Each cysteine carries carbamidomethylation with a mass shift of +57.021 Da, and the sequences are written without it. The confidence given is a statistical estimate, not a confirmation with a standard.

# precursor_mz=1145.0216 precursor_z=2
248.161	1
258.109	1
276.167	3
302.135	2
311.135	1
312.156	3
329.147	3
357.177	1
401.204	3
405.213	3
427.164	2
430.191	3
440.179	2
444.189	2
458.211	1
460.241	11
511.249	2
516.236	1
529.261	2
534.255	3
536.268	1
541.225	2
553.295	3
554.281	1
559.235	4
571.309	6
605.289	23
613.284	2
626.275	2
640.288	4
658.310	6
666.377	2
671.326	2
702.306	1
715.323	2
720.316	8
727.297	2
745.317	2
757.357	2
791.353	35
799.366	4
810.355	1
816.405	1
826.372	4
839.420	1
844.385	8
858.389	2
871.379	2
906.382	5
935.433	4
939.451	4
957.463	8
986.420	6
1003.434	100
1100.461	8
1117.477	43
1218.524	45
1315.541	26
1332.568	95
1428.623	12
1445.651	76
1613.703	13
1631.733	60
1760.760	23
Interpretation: VTEAQEWLNTNPDADAEETR
Chance of being right: 99%
PTMs: none
Formula: C95H145N27O39
Mass error: +4.1 ppm
Share of listed intensity explained: 86%
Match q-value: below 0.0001
Organism: Toxoplasma gondii
Observed mass: 2288.029 Da
Order not fixed by the main ion series: V1-A4, T19-R20
Annotated peaks: 258.109 = internal QE; 276.167 = y2+; 302.135 = internal TEA; 311.135 = internal EAQ-H2O; 312.156 = b3-H2O+; 329.147 = internal EAQ; 401.204 = b4+; 405.213 = y3+; 430.191 = internal TEAQ; 444.189 = internal QEW; 511.249 = b5-H2O+; 529.261 = b5+; 534.255 = y4+; 605.289 = y5+; 658.310 = b6+; 702.306 = y6-H2O+; 720.316 = y6+; 791.353 = y7+; 826.372 = b7-H2O+; 844.385 = b7+; 906.382 = y8+; 939.451 = b8-H2O+; 957.463 = b8+; 1003.434 = y9+; 1117.477 = y10+; 1218.524 = y11+; 1315.541 = y12-NH3+; 1332.568 = y12+; 1428.623 = y13-NH3+; 1445.651 = y13+; 1631.733 = y14+; 1760.760 = y15+

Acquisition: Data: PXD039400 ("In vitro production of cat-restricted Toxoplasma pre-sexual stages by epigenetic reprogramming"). Species listed for the study: Homo sapiens and Toxoplasma gondii RH. Cleaved with trypsin. The mass spectrometer used for acquisition was Q Exactive HF.